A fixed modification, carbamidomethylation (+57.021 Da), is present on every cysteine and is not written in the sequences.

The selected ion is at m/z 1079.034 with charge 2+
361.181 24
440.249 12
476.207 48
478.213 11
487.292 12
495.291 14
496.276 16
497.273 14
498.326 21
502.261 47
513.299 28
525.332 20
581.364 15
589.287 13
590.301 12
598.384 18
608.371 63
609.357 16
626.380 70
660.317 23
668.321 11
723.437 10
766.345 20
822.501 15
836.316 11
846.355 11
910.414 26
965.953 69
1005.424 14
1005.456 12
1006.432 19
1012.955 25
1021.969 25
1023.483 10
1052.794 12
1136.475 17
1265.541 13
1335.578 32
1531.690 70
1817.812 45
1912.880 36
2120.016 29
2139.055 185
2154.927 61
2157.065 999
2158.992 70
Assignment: ILLQGTPVAQMTEDAIDGER
Probability: 0.99
Mods: none; Calculated mass: 2156.0783 Da; Bonds covered: 12 of 19; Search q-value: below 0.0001; Protein: Complement C3 (C3, Q2UVX4); Location: 979-998; Organism: Bos taurus; Precursor neutral mass: 2156.053 Da; Stretches of unproven order: Q4-G5, A9-Q10, T12-D14, G18-R20
Fragment annotation: y3 = 361.18, y4 = 476.21, b5 = 525.33, y5 = 589.29, a6 = 598.38, b6-H2O = 608.37, b6-NH3 = 609.36, b6 = 626.38, y6 = 660.32, b7 = 723.44, y14++ = 766.35, b8 = 822.50, y18++ = 965.95, y9 = 1005.46, y10 = 1136.48, y12 = 1335.58, y14 = 1531.69, y17 = 1817.81, y18-H2O = 1912.88, p = 2157.07

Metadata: The sample analysed here came from Bos taurus. Embryo pools lysed, reduced, alkylated and Trypsin/LysC digested with PreOmics iST kit; one embryo-equivalent (~300 ng) on Aurora C18 nanoLC column, 120 min gradient, timsTOF Pro DDA-PASEF; spectral counting quantification. Conditions of this sample: strain: Holstein (donor dams); material: pooled embryos; setting: developed in vivo; time: blastocyst. Digested with trypsin. The mass spectrometer used for acquisition was timsTOF Pro.